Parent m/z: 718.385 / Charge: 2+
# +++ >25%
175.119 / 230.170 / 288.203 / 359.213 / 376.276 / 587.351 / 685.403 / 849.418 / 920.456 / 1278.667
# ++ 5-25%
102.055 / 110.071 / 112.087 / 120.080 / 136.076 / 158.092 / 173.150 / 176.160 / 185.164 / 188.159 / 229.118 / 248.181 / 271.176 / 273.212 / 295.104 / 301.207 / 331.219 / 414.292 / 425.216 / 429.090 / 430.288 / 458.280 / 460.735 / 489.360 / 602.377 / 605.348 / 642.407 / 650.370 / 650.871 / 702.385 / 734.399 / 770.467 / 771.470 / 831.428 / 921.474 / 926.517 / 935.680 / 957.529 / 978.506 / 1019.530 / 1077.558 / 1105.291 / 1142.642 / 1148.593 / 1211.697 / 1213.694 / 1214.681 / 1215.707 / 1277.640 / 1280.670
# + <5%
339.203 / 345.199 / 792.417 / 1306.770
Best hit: [+229.1629]-EVFEDAVEIR (prob. 0.99)
Elemental formula: C61[13C]4H103N14[15N]O21
Theoretical neutral mass: 1434.7557 Da
Cleavages seen: 9 of 9
Neutral mass: 1434.755 Da
Stretches of unproven order: none
Peak identities:
m/z 230.17: whole tag
m/z 175.12: y(1)
m/z 288.20: y(2)
m/z 849.42: b(5)
m/z 587.35: y(5)
m/z 359.21: b(1)
m/z 920.46: b(6)
m/z 331.22: a(1)
m/z 458.28: b(2)
m/z 1077.56: y(9)
m/z 158.09: y(1)-17
m/z 271.18: y(2)-17
m/z 1019.53: b(7)
m/z 605.35: b(3)
m/z 430.29: a(2)
m/z 734.40: b(4)
m/z 831.43: y(7)
m/z 102.06: Imm-E
m/z 112.09: Imm-R-17
m/z 120.08: Imm-F
m/z 702.39: y(6)

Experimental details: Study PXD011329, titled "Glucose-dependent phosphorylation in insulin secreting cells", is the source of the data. Organism(s): Rattus norvegicus. Sample conditions: strain: INS-1E; material: cell lysate; medium: Krebs-Ringer bicarbonate HEPES buffer; multiplexed conditions: high glucose 16.7 mM and low glucose 2.5 mM at 5, 30 and 60 min. The peptides come from proteins digested with trypsin. The spectra were recorded on LTQ Orbitrap Elite.